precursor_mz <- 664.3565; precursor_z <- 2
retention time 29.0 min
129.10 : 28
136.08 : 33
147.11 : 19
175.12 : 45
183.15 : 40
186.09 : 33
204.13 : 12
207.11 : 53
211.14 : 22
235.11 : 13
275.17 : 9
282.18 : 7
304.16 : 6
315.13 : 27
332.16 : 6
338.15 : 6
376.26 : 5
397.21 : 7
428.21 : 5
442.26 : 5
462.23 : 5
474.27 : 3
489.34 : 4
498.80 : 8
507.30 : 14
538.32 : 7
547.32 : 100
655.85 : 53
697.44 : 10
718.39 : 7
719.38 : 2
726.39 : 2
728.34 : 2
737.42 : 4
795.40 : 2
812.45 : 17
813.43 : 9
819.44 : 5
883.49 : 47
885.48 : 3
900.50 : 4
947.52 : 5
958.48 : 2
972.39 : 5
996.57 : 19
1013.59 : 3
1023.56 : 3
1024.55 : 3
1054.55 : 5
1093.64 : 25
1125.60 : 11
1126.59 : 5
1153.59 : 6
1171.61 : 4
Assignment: NAEIAQQLRER (almost certain)
Modifications: none
Elemental formula: C54H94N20O19
Monoisotopic mass: 1326.7004 Da
Precursor error: -1.5 ppm
Bond coverage: 5 of 10
Protein: Mitochondrial inner membrane protein OXA1L (Oxa1l, Q8BGA9)
Location: 366-376
Species: Mus musculus
Stretches of unproven order: N1-A2, A5-R9
Explained peaks:
mz,ion
175.12,y1
186.09,b2
304.16,y2
315.13,b3
428.21,b4
442.26,y3-H2O
507.30,y8++
655.85,precursor-NH3++
900.50,y7
1013.59,y8
1024.55,b9
1125.60,y9-NH3
1153.59,b10

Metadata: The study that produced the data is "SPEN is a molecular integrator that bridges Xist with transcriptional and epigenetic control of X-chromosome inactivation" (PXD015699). Source organism: Mus musculus. Sample conditions: material: nuclear extract; extract: GFP-trap immunoprecipitate. Cleaved with trypsin. The spectra come from Q Exactive HF-X, and fragmentation was by HCD.